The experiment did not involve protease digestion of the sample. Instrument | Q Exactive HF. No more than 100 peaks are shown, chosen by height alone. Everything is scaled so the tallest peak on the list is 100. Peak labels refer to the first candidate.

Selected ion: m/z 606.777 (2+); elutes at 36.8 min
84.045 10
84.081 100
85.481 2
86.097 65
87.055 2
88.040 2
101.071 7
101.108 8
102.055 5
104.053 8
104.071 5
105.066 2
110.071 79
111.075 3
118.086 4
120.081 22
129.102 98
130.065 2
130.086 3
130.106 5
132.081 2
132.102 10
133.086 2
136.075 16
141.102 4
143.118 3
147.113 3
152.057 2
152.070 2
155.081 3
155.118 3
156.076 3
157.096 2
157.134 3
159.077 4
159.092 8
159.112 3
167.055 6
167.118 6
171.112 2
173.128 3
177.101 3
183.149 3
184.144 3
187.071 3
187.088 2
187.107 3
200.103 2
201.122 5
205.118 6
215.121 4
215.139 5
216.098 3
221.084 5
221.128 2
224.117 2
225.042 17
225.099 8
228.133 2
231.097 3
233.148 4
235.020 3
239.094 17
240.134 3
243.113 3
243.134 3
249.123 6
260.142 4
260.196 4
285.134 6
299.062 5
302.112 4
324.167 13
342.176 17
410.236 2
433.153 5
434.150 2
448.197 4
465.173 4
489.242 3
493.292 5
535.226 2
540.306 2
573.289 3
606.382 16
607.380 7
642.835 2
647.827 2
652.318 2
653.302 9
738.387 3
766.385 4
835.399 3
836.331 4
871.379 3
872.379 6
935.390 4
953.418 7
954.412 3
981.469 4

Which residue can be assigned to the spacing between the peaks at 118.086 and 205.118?
gap=87.032; residue=serine (S); residue mass=87.032

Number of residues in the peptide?
Residues: 9.

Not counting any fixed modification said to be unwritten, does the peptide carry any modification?
Negative.

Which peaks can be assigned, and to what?
y1+ +V 118.086
y2+ +S 205.118
y3+ +H 342.176
y4+ +F 489.242
y7+ +WDY 953.418
b2+ +KM 260.142
b6+ 871.379
y2-H2O+ 187.107
y3-H2O+ 324.167
b2-NH3+ 243.113
a1+ 101.108
int MWD 433.153
int YFH 448.197
int WDY 465.173
int YFHS 535.226
imm. K-NH3 84.081
imm. D 88.040
imm. M 104.053
imm. H 110.071
imm. F 120.081
imm. Y 136.075
imm. W 159.092
imm. H iso1 111.075

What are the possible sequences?
KMWDYFHSV
Confidence: 99%
Other contenders: -

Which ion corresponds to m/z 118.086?
m/z 118.086 is identified as y1+, representing the last residue (V), charge 1+.